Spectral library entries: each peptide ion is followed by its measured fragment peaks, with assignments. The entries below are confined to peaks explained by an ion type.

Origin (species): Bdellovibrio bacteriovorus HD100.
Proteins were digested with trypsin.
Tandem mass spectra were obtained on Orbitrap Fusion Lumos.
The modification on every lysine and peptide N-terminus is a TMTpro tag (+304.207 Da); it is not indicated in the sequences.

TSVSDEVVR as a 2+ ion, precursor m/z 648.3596
175.118  42.7 "y1", 257.160  13.5 "y2-NH3"
274.187  6.2 "y2", 305.214  7.1 "cleaved tag"
332.107  4.2 "SDE internal", 356.229  4.4 "y3-NH3"
373.255  31.2 "y3", 406.262  12.7 "b1"
431.177  4.3 "VSDE internal", 493.294  8.3 "b2"
502.297  100.0 "y4", 592.361  17.9 "b3"
600.303  4.3 "y5-NH3", 617.325  5.5 "y5"
639.353  15.2 "p-H2O 2+", 679.394  9.3 "b4"
704.354  7.2 "y6", 794.419  48.7 "b5"
803.424  5.5 "y7", 890.457  19.7 "y8"
895.471  7.2 "a6", 923.462  54.7 "b6"
1022.530  28.5 "b7"
Chance of being right: 99%

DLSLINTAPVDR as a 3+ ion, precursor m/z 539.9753
175.119  28.8 "y1", 243.636  20.7 "y4 2+"
305.212  14.8 "cleaved tag", 420.241  36.9 "b1"
469.237  20.4 "y4-NH3", 486.266  76.6 "y4"
533.323  42.1 "b2", 557.300  41.6 "y5"
602.346  45.0 "b3-H2O", 620.356  94.9 "b3"
658.351  29.6 "y6", 705.446  19.4 "a4"
715.430  31.5 "b4-H2O", 733.441  100.0 "b4"
755.368  14.9 "y7-NH3", 772.396  71.1 "y7"
846.523  13.7 "b5", 885.474  14.5 "y8"
Chance of being right: 99%

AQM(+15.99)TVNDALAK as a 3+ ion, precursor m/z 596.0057
305.214  20.8 "cleaved tag", 376.251  20.3 "b1"
451.319  100.0 "y1", 504.310  68.2 "b2"
522.355  99.1 "y2", 635.444  33.6 "y3"
651.349  20.1 "b3", 706.482  18.2 "y4"
734.385  18.5 "b4-H2O", 752.397  25.9 "b4"
935.547  19.5 "y6"
Chance of being right: 99%

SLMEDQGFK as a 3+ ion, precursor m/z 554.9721
120.081  22.1 "Imm-F", 244.092  9.5 "DQ internal"
305.214  14.8 "cleaved tag", 392.246  41.7 "b1"
451.319  100.0 "y1", 477.335  9.0 "a2"
487.318  9.1 "b2-H2O", 505.330  86.6 "b2"
598.386  29.7 "y2", 608.376  11.2 "a3"
636.370  70.9 "b3", 655.408  43.3 "y3"
737.419  8.5 "a4", 765.412  32.5 "b4"
766.436  13.0 "y4-NH3", 880.438  24.9 "b5"
Chance of being right: 99%